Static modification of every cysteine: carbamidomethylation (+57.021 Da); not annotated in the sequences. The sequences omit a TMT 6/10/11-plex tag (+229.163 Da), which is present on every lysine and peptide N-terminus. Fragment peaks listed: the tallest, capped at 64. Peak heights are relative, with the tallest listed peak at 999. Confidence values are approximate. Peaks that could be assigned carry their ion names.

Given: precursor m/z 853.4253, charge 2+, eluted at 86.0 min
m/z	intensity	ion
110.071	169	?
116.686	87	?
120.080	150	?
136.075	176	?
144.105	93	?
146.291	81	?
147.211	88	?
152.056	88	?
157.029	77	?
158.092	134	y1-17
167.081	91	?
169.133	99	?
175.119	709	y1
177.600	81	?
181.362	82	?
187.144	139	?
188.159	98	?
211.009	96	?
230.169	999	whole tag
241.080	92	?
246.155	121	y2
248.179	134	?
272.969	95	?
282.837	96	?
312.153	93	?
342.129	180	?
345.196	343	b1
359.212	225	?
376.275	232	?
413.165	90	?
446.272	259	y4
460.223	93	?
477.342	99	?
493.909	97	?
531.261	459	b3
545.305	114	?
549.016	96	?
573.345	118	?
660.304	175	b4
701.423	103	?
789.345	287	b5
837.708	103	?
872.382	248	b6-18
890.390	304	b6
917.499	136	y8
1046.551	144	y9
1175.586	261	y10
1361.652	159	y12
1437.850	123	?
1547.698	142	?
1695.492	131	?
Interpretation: DADEETLQESLAR
Estimated probability: 0.99
Competing matches: n/a
Elemental formula: C67[13C]4H117N18[15N]O29 | Calculated mass: 1704.8369 Da | Precursor mass error: -0.5 ppm | Bonds covered: 8 of 12 | Species: Homo sapiens | Neutral mass: 1704.836 Da

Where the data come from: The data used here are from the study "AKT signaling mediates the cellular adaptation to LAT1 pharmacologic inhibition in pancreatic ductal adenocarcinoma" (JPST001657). Source species: Homo sapiens. Cell lysates digested, labelled with tandem mass tags, phosphopeptides enriched by immobilized metal affinity chromatography (stepwise elution fractions); LC-MS/MS on a Q Exactive with MS2-based TMT quantitation. Proteins were digested with trypsin. Acquired on Q Exactive.